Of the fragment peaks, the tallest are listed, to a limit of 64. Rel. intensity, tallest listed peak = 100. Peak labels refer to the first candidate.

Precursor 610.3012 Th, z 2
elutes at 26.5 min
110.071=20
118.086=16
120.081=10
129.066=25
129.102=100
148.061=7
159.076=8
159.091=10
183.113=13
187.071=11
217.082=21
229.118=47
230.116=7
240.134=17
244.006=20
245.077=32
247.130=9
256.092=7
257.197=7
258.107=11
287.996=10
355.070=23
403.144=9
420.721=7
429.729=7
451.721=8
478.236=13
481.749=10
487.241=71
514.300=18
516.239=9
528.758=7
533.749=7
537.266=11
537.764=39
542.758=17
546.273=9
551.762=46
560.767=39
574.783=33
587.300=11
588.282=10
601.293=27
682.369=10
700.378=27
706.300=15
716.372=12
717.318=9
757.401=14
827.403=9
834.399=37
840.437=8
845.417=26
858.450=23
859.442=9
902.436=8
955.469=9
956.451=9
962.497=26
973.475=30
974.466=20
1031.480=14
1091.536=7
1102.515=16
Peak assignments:
y(1) +V: 118.086
y(2) +E: 247.130
y(6): 706.300
y(7) +K: 834.399
y(8) +K: 962.497
y(8)²⁺: 481.749
y(9) +E: 1091.536
y(9)²⁺: 546.273
y(10)²⁺ +G: 574.783
b(2) +AG: 129.066
b(3) +E: 258.107
b(5) +KK: 514.300
b(6) +W: 700.378
b(7) +G: 757.401
b(8) +T: 858.450
b(8)²⁺: 429.729
b(9) +D: 973.475
b(9)²⁺: 487.241
b(10) +E: 1102.515
b(10)²⁺: 551.762
y(2)-H2O: 229.118
y(9)-H2O²⁺: 537.266
y(9)-NH3²⁺: 537.764
b(6)-H2O: 682.369
b(8)-H2O: 840.437
b(8)-H2O²⁺: 420.721
b(9)-H2O: 955.469
b(9)-NH3: 956.451
b(9)-H2O²⁺: 478.236
b(10)-H2O²⁺: 542.758
a(3): 230.116
prec-H2O²⁺: 601.293
int. GT: 159.076
int. GE: 187.071
int. TD: 217.082
int. DE: 245.077
int. KK: 257.197
int. GTDE: 403.144
imm W: 159.091
Candidate: AGEKKWGTDEV [high]
PTMs: none
Molecular formula: C53H82N14O19
Theoretical neutral mass: 1218.5881 Da
Cleavages seen: 10 of 10
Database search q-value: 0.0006
Source protein: Annexin A4 (ANXA4, P09525)
Protein's organism: Homo sapiens
Order taken from the database: none

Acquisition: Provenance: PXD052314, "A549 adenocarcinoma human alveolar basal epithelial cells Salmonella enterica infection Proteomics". The study covers Escherichia coli and Homo sapiens. Experimental condition: strain: A549; material: cells. Digestion: none; peptides measured without protease treatment. Instrument and fragmentation method: Orbitrap Exploris 480, HCD.